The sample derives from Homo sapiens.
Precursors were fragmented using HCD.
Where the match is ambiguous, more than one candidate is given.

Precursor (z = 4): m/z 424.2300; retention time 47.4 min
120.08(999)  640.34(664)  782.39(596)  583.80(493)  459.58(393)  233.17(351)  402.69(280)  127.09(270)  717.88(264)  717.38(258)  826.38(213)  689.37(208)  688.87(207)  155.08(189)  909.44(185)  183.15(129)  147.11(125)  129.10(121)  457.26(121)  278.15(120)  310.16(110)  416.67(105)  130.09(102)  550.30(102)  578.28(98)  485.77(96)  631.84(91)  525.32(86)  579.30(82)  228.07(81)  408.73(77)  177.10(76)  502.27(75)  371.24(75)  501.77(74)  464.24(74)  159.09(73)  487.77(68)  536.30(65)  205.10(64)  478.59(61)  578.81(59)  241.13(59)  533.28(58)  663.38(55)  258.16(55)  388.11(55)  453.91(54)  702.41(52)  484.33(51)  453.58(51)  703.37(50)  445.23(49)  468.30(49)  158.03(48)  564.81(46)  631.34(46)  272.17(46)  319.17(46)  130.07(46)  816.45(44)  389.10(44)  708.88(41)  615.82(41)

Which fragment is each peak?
[(120.08, "imm F"), (127.09, "int. GP-CO"), (129.10, "y1-H2O"), (130.09, "y1-NH3"), (147.11, "y1"), (155.08, "int. GP"), (159.09, "imm W"), (177.10, "int. FG-CO"), (205.10, "int. FG"), (233.17, "a2"), (258.16, "int. TR"), (278.15, "y2"), (371.24, "int. LTR"), (459.58, "y11+++"), (464.24, "y3"), (468.30, "int. PLTR"), (478.59, "y12+++"), (533.28, "y8++"), (578.28, "y4"), (583.80, "y9++"), (631.34, "y10-H2O++"), (640.34, "y10++"), (688.87, "y11++"), (689.37, "y11++ iso1"), (708.88, "b12++"), (717.38, "y12++"), (717.88, "y12++ iso1"), (909.44, "y7")]

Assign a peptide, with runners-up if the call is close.
LFGPLTRPPHNWMK
Certainty: high

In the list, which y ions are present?
y1, y2, y3, y4, y7, y8, y9, y10, y11 and y12.

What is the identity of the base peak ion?
Assignment for m/z 120.08: imm F, i.e. the immonium ion of phenylalanine.

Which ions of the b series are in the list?
b12.